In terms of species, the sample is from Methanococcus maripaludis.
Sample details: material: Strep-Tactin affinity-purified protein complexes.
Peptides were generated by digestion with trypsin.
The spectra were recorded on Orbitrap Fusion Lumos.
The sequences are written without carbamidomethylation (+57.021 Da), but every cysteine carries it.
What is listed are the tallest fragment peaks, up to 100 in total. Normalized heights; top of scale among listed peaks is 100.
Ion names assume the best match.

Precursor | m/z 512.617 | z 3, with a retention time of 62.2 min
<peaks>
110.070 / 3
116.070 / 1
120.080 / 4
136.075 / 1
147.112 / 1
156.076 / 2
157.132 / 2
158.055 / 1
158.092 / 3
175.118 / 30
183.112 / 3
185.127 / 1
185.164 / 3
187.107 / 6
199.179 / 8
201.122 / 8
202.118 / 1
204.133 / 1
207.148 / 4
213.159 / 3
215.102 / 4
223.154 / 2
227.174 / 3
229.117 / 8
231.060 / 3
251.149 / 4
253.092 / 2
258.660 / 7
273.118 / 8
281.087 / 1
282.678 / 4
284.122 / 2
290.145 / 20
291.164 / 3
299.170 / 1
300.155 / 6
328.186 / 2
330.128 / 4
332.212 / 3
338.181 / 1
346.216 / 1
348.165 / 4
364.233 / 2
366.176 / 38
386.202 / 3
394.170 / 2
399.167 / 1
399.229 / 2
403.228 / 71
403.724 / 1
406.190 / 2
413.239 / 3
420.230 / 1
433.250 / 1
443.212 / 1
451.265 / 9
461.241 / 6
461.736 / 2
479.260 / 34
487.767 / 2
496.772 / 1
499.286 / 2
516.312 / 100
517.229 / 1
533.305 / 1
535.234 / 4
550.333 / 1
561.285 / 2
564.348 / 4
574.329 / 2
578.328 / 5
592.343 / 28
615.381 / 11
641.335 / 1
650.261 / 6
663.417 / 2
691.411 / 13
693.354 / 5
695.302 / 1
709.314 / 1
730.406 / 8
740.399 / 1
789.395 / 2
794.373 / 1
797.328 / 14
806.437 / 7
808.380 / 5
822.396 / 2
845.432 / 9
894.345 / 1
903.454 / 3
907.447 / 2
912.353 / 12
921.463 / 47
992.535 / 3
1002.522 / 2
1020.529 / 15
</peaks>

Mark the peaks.
immonium H 110.070
y1-NH3+ 158.092
y1+ 175.118
int(IV-CO) 185.164
int(VD-CO) 187.107
int(II-CO) 199.179
a2+ 201.122
y3++ 202.118
int(IV) 213.159
int(VD) 215.102
int(HI-CO) 223.154
int(II) 227.174
b2+ 229.117
int(DD) 231.060
int(HI) 251.149
int(DH) 253.092
y4++ 258.660
y2-NH3+ 273.118
y2+ 290.145
int(IVD) 328.186
int(VDD) 330.128
a3+ 338.181
b3-H2O+ 348.165
int(HII) 364.233
b3+ 366.176
y3-NH3+ 386.202
y3+ 403.228
b7++ 403.724
int(IVDD) 443.212
a4+ 451.265
b4+ 479.260
y4-NH3+ 499.286
y4+ 516.312
a5+ 564.348
b5-H2O+ 574.329
b5+ 592.343
y5+ 615.381
a6+ 663.417
b6+ 691.411
y6+ 730.406
b7+ 806.437
y7+ 845.432
b8-H2O+ 903.454
b8+ 921.463
a9+ 992.535
b9-H2O+ 1002.522
b9+ 1020.529

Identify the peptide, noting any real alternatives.
LDHIIVDDVLIDR
Confidence in the match: almost certain
Could also be: n/a

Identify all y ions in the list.
y1, y2, y3, y4, y5, y6 and y7.

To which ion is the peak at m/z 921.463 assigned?
The m/z 921.463 peak is b8+, meaning the first 8 residues (LDHIIVDD), charge 1+.